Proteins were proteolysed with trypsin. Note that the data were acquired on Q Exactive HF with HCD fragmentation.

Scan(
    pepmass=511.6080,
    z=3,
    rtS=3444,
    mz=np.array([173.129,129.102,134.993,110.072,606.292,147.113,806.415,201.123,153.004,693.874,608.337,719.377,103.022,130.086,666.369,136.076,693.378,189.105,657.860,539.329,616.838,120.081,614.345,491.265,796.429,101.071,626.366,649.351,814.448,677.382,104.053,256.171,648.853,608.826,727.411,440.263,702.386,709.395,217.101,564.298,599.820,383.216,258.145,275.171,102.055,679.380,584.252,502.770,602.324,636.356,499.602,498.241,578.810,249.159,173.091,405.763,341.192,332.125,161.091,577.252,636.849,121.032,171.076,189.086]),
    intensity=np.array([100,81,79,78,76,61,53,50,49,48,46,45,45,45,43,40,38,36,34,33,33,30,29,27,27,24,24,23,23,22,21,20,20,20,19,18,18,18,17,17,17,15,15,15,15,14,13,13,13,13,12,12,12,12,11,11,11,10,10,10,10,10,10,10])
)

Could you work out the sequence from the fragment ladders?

The precursor at m/z 511.6080, charge 3+, has a neutral mass of 1531.802 Da.

y series (read from the C-terminus; start 19.018, water plus a proton):
y1 147.113: +128.095 = K
y2 275.171: +128.058 = Q
y4 491.265: +216.094 = tentatively C + L/I, or D + T, or E + S, order unknown
y5 606.292: +115.027 = D
y6 719.377: +113.085 = L/I
y7 806.415: +87.038 = S
Last y -> MH+ (whole peptide): 726.39 = a gap of unknown composition

Reading the b ions from the N-terminus, with a proton (1.007) as the start:
b 341.192: +340.185 = a gap of unknown composition
b 440.263: +99.071 = V
b 539.329: +99.066 = V
b 626.366: +87.037 = S
b 727.411: +101.045 = T
b 814.448: +87.037 = S

Reading, N- to C-terminus: <340.185>VVSTSLD<216.094>QK (unresolved stretches are given as masses). L = Leu or Ile.

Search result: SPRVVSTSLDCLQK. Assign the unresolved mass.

- SPR: calculated 340.186, observed 340.185
- CL: calculated 216.093, observed 216.094
The peptide's calculated mass is 1531.803 Da.

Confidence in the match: 0.99
Assignments:
imm. Q	101.071
y1-18	129.102
y1-17	130.086
y1	147.113
y2-17	258.145
y2	275.171
b3	341.192
b4	440.263
y4	491.265
b5	539.329
y5	606.292
b6	626.366
b7-18	709.395
y6	719.377
b7	727.411
b8-18	796.429
y7	806.415
b8	814.448